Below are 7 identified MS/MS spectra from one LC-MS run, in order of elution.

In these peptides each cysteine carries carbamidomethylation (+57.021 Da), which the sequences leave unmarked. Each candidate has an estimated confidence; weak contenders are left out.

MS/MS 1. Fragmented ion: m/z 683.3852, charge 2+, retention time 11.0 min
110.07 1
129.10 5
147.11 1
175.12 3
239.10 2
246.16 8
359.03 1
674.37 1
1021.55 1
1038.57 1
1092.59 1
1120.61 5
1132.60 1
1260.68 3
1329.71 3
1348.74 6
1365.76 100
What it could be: {"KQAPEPLRAEAR": "90%"}
Calculated monoisotopic mass: 1364.7524 Da; Source protein: Nestin (NES, P48681); Taxon: Homo sapiens
Peaks accounted for:
110.07 1 unassigned
129.10 5 unassigned
147.11 1 unassigned
175.12 3 y1
239.10 2 unassigned
246.16 8 y2
359.03 1 unassigned
674.37 1 precursor-H2O²⁺
1021.55 1 y9-NH3
1038.57 1 y9
1092.59 1 y10-NH3
1120.61 5 b10
1132.60 1 unassigned
1260.68 3 unassigned
1329.71 3 unassigned
1348.74 6 unassigned
1365.76 100 precursor

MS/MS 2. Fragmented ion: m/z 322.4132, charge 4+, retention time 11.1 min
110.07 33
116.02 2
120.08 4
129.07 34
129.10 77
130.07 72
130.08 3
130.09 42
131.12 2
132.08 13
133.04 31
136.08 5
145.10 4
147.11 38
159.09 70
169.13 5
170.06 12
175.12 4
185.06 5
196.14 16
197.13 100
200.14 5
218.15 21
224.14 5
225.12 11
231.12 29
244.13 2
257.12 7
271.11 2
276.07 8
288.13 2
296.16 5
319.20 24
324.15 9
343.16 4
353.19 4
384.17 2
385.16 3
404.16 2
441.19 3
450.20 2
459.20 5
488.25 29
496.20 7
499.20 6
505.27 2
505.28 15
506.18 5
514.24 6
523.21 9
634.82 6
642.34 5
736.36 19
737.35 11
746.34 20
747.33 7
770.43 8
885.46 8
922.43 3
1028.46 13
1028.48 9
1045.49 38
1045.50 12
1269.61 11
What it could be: {"QICDKHWTAK": "99%"}
Calculated monoisotopic mass: 1285.6237 Da; Source protein: Lysyl oxidase homolog 2 (LOXL2, Q9Y4K0); Taxon: Homo sapiens
Peaks accounted for:
110.07 33 imm H
116.02 2 unassigned
120.08 4 unassigned
129.07 34 unassigned
129.10 77 y1-H2O
130.07 72 unassigned
130.08 3 unassigned
130.09 42 y1-NH3
131.12 2 unassigned
132.08 13 unassigned
133.04 31 imm C(cam)
136.08 5 unassigned
145.10 4 unassigned
147.11 38 y1
159.09 70 imm W
169.13 5 unassigned
170.06 12 unassigned
175.12 4 unassigned
185.06 5 unassigned
196.14 16 unassigned
197.13 100 unassigned
200.14 5 y2-H2O
218.15 21 y2
224.14 5 b2-H2O
225.12 11 b2-NH3
231.12 29 unassigned
244.13 2 unassigned
257.12 7 unassigned
271.11 2 unassigned
276.07 8 unassigned
288.13 2 unassigned
296.16 5 unassigned
319.20 24 y3
324.15 9 unassigned
343.16 4 unassigned
353.19 4 unassigned
384.17 2 b3-H2O
385.16 3 b3-NH3
404.16 2 int CDK
441.19 3 unassigned
450.20 2 unassigned
459.20 5 unassigned
488.25 29 y4-NH3
496.20 7 unassigned
499.20 6 b4-H2O
505.27 2 unassigned
505.28 15 y4
506.18 5 unassigned
514.24 6 y8-H2O²⁺
523.21 9 unassigned
634.82 6 unassigned
642.34 5 y5
736.36 19 unassigned
737.35 11 unassigned
746.34 20 unassigned
747.33 7 unassigned
770.43 8 y6
885.46 8 y7
922.43 3 unassigned
1028.46 13 y8-NH3
1028.48 9 unassigned
1045.49 38 y8
1045.50 12 unassigned
1269.61 11 unassigned

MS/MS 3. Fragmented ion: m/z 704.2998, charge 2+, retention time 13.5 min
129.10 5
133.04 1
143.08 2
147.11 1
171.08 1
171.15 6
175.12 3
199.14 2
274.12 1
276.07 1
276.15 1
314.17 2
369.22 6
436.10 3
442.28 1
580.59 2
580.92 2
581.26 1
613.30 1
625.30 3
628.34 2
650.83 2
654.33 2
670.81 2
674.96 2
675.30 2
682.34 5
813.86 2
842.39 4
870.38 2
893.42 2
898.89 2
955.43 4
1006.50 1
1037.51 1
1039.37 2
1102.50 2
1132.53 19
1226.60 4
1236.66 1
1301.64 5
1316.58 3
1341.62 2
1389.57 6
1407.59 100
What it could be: {"CDCICSSRPPR": "90%"}
Calculated monoisotopic mass: 1406.5853 Da; Source protein: Platelet-derived growth factor D (PDGFD, Q9GZP0); Taxon: Homo sapiens
Peaks accounted for:
129.10 5 unassigned
133.04 1 a1
143.08 2 unassigned
147.11 1 unassigned
171.08 1 unassigned
171.15 6 unassigned
175.12 3 y1
199.14 2 unassigned
274.12 1 unassigned
276.07 1 b2
276.15 1 unassigned
314.17 2 unassigned
369.22 6 y3
436.10 3 b3
442.28 1 unassigned
580.59 2 unassigned
580.92 2 unassigned
581.26 1 unassigned
613.30 1 unassigned
625.30 3 unassigned
628.34 2 unassigned
650.83 2 unassigned
654.33 2 unassigned
670.81 2 unassigned
674.96 2 unassigned
675.30 2 unassigned
682.34 5 unassigned
813.86 2 unassigned
842.39 4 y7-NH3
870.38 2 unassigned
893.42 2 unassigned
898.89 2 unassigned
955.43 4 unassigned
1006.50 1 unassigned
1037.51 1 unassigned
1039.37 2 b8
1102.50 2 unassigned
1132.53 19 y9
1226.60 4 unassigned
1236.66 1 unassigned
1301.64 5 unassigned
1316.58 3 unassigned
1341.62 2 unassigned
1389.57 6 unassigned
1407.59 100 precursor

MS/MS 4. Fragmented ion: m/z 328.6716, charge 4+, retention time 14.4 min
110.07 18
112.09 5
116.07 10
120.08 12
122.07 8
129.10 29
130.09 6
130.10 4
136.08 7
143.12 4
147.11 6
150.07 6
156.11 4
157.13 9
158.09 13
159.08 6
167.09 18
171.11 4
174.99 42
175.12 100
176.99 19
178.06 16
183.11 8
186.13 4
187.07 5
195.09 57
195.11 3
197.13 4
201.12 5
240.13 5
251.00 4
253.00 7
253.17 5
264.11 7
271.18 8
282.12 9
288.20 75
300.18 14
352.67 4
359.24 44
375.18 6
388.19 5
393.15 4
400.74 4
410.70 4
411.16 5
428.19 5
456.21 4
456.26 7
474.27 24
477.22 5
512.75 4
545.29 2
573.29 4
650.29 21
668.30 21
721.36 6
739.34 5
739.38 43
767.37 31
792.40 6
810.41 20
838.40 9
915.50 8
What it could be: {"GHSEKEVADAIR": "99%"}
Calculated monoisotopic mass: 1310.6579 Da; Source protein: 45 kDa calcium-binding protein (SDF4, Q9BRK5); Taxon: Homo sapiens
Peaks accounted for:
110.07 18 imm H
112.09 5 imm R-NH3
116.07 10 unassigned
120.08 12 unassigned
122.07 8 unassigned
129.10 29 unassigned
130.09 6 unassigned
130.10 4 unassigned
136.08 7 unassigned
143.12 4 int VA-CO
147.11 6 unassigned
150.07 6 unassigned
156.11 4 unassigned
157.13 9 unassigned
158.09 13 y1-NH3
159.08 6 int AD-CO
167.09 18 a2
171.11 4 int VA
174.99 42 unassigned
175.12 100 y1
176.99 19 unassigned
178.06 16 unassigned
183.11 8 unassigned
186.13 4 unassigned
187.07 5 int AD
195.09 57 b2
195.11 3 unassigned
197.13 4 unassigned
201.12 5 unassigned
240.13 5 unassigned
251.00 4 unassigned
253.00 7 unassigned
253.17 5 unassigned
264.11 7 b3-H2O
271.18 8 y2-NH3
282.12 9 b3
288.20 75 y2
300.18 14 unassigned
352.67 4 unassigned
359.24 44 y3
375.18 6 b7-H2O²⁺
388.19 5 unassigned
393.15 4 b4-H2O
400.74 4 unassigned
410.70 4 b8-H2O²⁺
411.16 5 b4
428.19 5 unassigned
456.21 4 unassigned
456.26 7 y4-H2O
474.27 24 y4
477.22 5 b9²⁺
512.75 4 unassigned
545.29 2 unassigned
573.29 4 unassigned
650.29 21 b6-H2O
668.30 21 b6
721.36 6 unassigned
739.34 5 unassigned
739.38 43 a7
767.37 31 b7
792.40 6 unassigned
810.41 20 a8
838.40 9 b8
915.50 8 unassigned

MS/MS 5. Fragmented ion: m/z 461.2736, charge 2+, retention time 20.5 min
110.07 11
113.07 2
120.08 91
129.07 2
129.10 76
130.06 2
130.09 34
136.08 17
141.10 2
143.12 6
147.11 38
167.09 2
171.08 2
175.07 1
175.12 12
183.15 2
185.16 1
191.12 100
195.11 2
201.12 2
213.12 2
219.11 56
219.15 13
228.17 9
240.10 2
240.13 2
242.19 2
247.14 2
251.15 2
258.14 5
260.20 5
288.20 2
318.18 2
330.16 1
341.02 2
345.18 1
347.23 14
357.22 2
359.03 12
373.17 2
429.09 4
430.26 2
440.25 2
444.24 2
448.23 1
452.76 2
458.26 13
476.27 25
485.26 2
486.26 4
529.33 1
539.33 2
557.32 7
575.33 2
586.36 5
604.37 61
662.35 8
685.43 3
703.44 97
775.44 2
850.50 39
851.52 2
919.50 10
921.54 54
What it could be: {"AFVKESLK": "99%"}
Calculated monoisotopic mass: 920.5331 Da; Source protein: Stanniocalcin-1 (STC1, P52823); Taxon: Homo sapiens
Peaks accounted for:
110.07 11 unassigned
113.07 2 unassigned
120.08 91 imm F
129.07 2 unassigned
129.10 76 y1-H2O
130.06 2 unassigned
130.09 34 y1-NH3
136.08 17 unassigned
141.10 2 unassigned
143.12 6 unassigned
147.11 38 y1
167.09 2 unassigned
171.08 2 unassigned
175.07 1 unassigned
175.12 12 unassigned
183.15 2 unassigned
185.16 1 unassigned
191.12 100 a2
195.11 2 unassigned
201.12 2 int SL
213.12 2 unassigned
219.11 56 b2
219.15 13 int FV-CO
228.17 9 int VK
240.10 2 unassigned
240.13 2 int KE-H2O
242.19 2 y2-H2O
247.14 2 int FV
251.15 2 unassigned
258.14 5 int KE
260.20 5 y2
288.20 2 unassigned
318.18 2 b3
330.16 1 int ESL
341.02 2 unassigned
345.18 1 int KES
347.23 14 y3
357.22 2 int VKE
359.03 12 unassigned
373.17 2 unassigned
429.09 4 unassigned
430.26 2 unassigned
440.25 2 unassigned
444.24 2 int VKES
448.23 1 unassigned
452.76 2 unassigned
458.26 13 y4-H2O
476.27 25 y4
485.26 2 unassigned
486.26 4 unassigned
529.33 1 unassigned
539.33 2 unassigned
557.32 7 unassigned
575.33 2 unassigned
586.36 5 y5-H2O
604.37 61 y5
662.35 8 b6
685.43 3 y6-H2O
703.44 97 y6
775.44 2 b7
850.50 39 y7
851.52 2 unassigned
919.50 10 unassigned
921.54 54 precursor

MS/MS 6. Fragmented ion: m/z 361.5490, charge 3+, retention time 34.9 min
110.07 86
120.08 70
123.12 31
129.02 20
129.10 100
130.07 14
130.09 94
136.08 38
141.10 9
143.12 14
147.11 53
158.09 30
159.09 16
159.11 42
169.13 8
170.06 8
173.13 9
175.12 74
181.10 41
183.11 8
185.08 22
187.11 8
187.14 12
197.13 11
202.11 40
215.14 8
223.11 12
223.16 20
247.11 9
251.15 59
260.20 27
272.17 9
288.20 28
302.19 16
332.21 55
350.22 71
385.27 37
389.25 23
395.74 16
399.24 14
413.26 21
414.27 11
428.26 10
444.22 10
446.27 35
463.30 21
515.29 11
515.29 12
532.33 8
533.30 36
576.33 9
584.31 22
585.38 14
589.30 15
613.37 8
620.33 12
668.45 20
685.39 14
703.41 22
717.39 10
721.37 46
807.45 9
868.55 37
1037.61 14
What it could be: {"HLVLSSGTLR": "99%"}
Calculated monoisotopic mass: 1081.6244 Da; Source protein: Peroxidasin homolog (PXDN, Q92626); Taxon: Homo sapiens
Peaks accounted for:
110.07 86 imm H
120.08 70 unassigned
123.12 31 unassigned
129.02 20 unassigned
129.10 100 unassigned
130.07 14 unassigned
130.09 94 unassigned
136.08 38 unassigned
141.10 9 unassigned
143.12 14 unassigned
147.11 53 unassigned
158.09 30 y1-NH3
159.09 16 unassigned
159.11 42 unassigned
169.13 8 unassigned
170.06 8 unassigned
173.13 9 unassigned
175.12 74 y1
181.10 41 unassigned
183.11 8 unassigned
185.08 22 unassigned
187.11 8 unassigned
187.14 12 unassigned
197.13 11 unassigned
202.11 40 unassigned
215.14 8 unassigned
223.11 12 unassigned
223.16 20 a2
247.11 9 unassigned
251.15 59 b2
260.20 27 unassigned
272.17 9 unassigned
288.20 28 y2
302.19 16 unassigned
332.21 55 b3-H2O
350.22 71 b3
385.27 37 unassigned
389.25 23 y3
395.74 16 unassigned
399.24 14 unassigned
413.26 21 unassigned
414.27 11 unassigned
428.26 10 y4-H2O
444.22 10 unassigned
446.27 35 y4
463.30 21 b4
515.29 11 unassigned
515.29 12 y5-H2O
532.33 8 b5-H2O
533.30 36 y5
576.33 9 unassigned
584.31 22 unassigned
585.38 14 unassigned
589.30 15 unassigned
613.37 8 unassigned
620.33 12 y6
668.45 20 unassigned
685.39 14 unassigned
703.41 22 unassigned
717.39 10 unassigned
721.37 46 unassigned
807.45 9 unassigned
868.55 37 unassigned
1037.61 14 unassigned

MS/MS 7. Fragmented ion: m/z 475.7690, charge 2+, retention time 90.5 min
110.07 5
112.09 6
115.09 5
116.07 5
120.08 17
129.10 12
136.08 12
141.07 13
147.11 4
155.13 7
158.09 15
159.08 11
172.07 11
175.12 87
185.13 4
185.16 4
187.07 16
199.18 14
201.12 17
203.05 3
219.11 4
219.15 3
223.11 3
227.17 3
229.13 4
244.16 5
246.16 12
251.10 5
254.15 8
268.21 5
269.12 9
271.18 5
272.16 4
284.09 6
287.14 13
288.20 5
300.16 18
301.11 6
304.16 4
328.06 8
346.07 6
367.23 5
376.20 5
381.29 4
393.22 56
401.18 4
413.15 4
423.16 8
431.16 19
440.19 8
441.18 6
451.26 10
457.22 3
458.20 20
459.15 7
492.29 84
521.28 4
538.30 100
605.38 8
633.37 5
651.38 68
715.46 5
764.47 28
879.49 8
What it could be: {"ADLLSYLR": "99%"}
Calculated monoisotopic mass: 949.5233 Da; Source protein: Interleukin-11 (IL11, P20809); Taxon: Homo sapiens
Peaks accounted for:
110.07 5 unassigned
112.09 6 imm R-NH3
115.09 5 unassigned
116.07 5 unassigned
120.08 17 unassigned
129.10 12 unassigned
136.08 12 imm Y
141.07 13 unassigned
147.11 4 unassigned
155.13 7 unassigned
158.09 15 y1-NH3
159.08 11 a2
172.07 11 unassigned
175.12 87 y1
185.13 4 unassigned
185.16 4 unassigned
187.07 16 b2
199.18 14 int LL-CO
201.12 17 int LS
203.05 3 unassigned
219.11 4 unassigned
219.15 3 unassigned
223.11 3 int SY-CO
227.17 3 int LL
229.13 4 unassigned
244.16 5 unassigned
246.16 12 unassigned
251.10 5 int SY
254.15 8 unassigned
268.21 5 unassigned
269.12 9 unassigned
271.18 5 y2-NH3
272.16 4 a3
284.09 6 unassigned
287.14 13 unassigned
288.20 5 y2
300.16 18 b3
301.11 6 unassigned
304.16 4 unassigned
328.06 8 unassigned
346.07 6 unassigned
367.23 5 unassigned
376.20 5 unassigned
381.29 4 unassigned
393.22 56 unassigned
401.18 4 unassigned
413.15 4 unassigned
423.16 8 unassigned
431.16 19 unassigned
440.19 8 unassigned
441.18 6 unassigned
451.26 10 y3
457.22 3 unassigned
458.20 20 unassigned
459.15 7 unassigned
492.29 84 unassigned
521.28 4 y4-NH3
538.30 100 y4
605.38 8 unassigned
633.37 5 y5-H2O
651.38 68 y5
715.46 5 unassigned
764.47 28 y6
879.49 8 y7

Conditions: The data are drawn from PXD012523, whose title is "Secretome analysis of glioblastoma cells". In terms of species, the sample is from Homo sapiens. The study asks which proteins glioblastoma cells secrete under hypoxia in a PERK-dependent way. Conditioned serum-free media from LN308 cells were collected after 72 h under hypoxia or normoxia, with or without the PERK inhibitor GSK2606414, and analysed by label-free shotgun proteomics. Sample conditions: strain: LN308 glioblastoma cell line; material: conditioned medium (secretome); medium: serum-free DMEM; extract: ethanol-precipitated proteins, tryptic digest. Digestion of the proteins employed trypsin. The peptides were measured on Q Exactive.